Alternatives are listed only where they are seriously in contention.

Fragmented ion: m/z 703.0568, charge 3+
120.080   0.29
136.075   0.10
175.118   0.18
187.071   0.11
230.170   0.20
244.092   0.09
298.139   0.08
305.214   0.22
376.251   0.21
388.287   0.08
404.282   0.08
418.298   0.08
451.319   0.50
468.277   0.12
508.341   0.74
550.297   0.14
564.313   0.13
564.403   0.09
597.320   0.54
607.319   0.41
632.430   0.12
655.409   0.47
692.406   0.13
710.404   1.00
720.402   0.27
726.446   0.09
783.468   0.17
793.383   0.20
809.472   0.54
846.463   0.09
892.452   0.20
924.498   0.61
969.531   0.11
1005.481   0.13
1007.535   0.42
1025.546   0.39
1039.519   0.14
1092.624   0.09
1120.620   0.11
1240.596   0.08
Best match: [TMTpro]-YEIVDTLGEGAFGK[TMTpro] - 99%
Precursor error: -0.4 ppm; Intensity explained: 68%; Observed mass: 2106.149 Da
Labelled peaks:
120.080   0.29 "F immonium"
136.075   0.10 "Y immonium"
175.118   0.18 "?"
187.071   0.11 "int GE"
230.170   0.20 "?"
244.092   0.09 "int GEG"
298.139   0.08 "?"
305.214   0.22 "intact tag"
376.251   0.21 "?"
388.287   0.08 "?"
404.282   0.08 "?"
418.298   0.08 "?"
451.319   0.50 "y1"
468.277   0.12 "b1"
508.341   0.74 "y2"
550.297   0.14 "?"
564.313   0.13 "?"
564.403   0.09 "?"
597.320   0.54 "b2"
607.319   0.41 "?"
632.430   0.12 "?"
655.409   0.47 "y3"
692.406   0.13 "?"
710.404   1.00 "b3"
720.402   0.27 "?"
726.446   0.09 "y4"
783.468   0.17 "y5"
793.383   0.20 "?"
809.472   0.54 "b4"
846.463   0.09 "?"
892.452   0.20 "?"
924.498   0.61 "b5"
969.531   0.11 "y7"
1005.481   0.13 "?"
1007.535   0.42 "b6-H2O"
1025.546   0.39 "b6"
1039.519   0.14 "?"
1092.624   0.09 "?"
1120.620   0.11 "b7-H2O"
1240.596   0.08 "?"

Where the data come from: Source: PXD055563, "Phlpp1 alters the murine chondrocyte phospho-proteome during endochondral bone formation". Sample organism: Mus musculus. Enzyme: trypsin. The experiment used Orbitrap Fusion Lumos as its mass spectrometer.